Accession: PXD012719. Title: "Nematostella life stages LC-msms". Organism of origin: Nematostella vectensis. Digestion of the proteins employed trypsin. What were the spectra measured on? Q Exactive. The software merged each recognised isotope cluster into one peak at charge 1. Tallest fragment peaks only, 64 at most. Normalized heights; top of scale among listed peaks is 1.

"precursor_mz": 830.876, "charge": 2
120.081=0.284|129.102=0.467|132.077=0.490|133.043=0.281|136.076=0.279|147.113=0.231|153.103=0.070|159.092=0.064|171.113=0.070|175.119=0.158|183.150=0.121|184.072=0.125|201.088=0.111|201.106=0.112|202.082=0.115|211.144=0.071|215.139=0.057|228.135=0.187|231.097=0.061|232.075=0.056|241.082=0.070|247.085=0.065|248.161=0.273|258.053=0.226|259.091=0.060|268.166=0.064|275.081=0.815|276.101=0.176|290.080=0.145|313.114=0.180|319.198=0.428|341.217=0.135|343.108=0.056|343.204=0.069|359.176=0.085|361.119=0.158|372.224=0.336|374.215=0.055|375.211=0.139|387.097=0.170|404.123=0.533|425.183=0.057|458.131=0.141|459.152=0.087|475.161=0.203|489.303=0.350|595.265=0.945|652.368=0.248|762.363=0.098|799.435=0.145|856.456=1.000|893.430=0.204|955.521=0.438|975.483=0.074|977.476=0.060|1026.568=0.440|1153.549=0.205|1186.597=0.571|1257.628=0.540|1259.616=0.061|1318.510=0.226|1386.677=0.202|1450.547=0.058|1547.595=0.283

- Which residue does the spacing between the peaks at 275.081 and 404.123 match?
  The distance between the peaks is 129.042, which fits the residue mass of glutamate (E), 129.043.

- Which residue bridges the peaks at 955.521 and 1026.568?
  The match is alanine (A): gap 71.047, residue mass 71.037.

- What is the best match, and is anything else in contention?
  NC[Carbamidomethyl]EAC[Carbamidomethyl]AVGFYGIATK
Confidence: almost certain

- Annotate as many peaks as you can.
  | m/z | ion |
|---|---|
| 147.113 | y(1) |
| 248.161 | y(2) |
| 319.198 | y(3) |
| 489.303 | y(5) |
| 652.368 | y(6) |
| 799.435 | y(7) |
| 856.456 | y(8) |
| 955.521 | y(9) |
| 1026.568 | y(10) |
| 1186.597 | y(11) |
| 1257.628 | y(12) |
| 1386.677 | y(13) |
| 275.081 | b(2) |
| 404.123 | b(3) |
| 475.161 | b(4) |
| 129.102 | y(1)-H2O |
| 258.053 | b(2)-NH3 |
| 387.097 | b(3)-NH3 |
| 458.131 | b(4)-NH3 |
| 247.085 | a(2) |
| 171.113 | int. AV |
| 201.088 | int. EA |
| 228.135 | int. AVG |
| 232.075 | int. AC[Carbamidomethyl] |
| 290.080 | int. C[Carbamidomethyl]E |
| 343.108 | int. C[Carbamidomethyl]EA-H2O |
| 361.119 | int. C[Carbamidomethyl]EA |
| 425.183 | int. GFYG |
| 120.081 | immonium F |
| 133.043 | immonium C(cam) |
| 136.076 | immonium Y |

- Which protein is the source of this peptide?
  Laminin subunit beta-1 (NEMVEDRAFT_v1g187372, A7S9X8), residues 877 to 891.

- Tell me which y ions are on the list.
  y1, y2, y3, y5, y6, y7, y8, y9, y10, y11, y12 and y13.

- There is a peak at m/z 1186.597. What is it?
  m/z 1186.597 is assigned as y(11), that is, the last 11 residues (CAVGFYGIATK), charge 1+.

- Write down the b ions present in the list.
  b2, b3 and b4.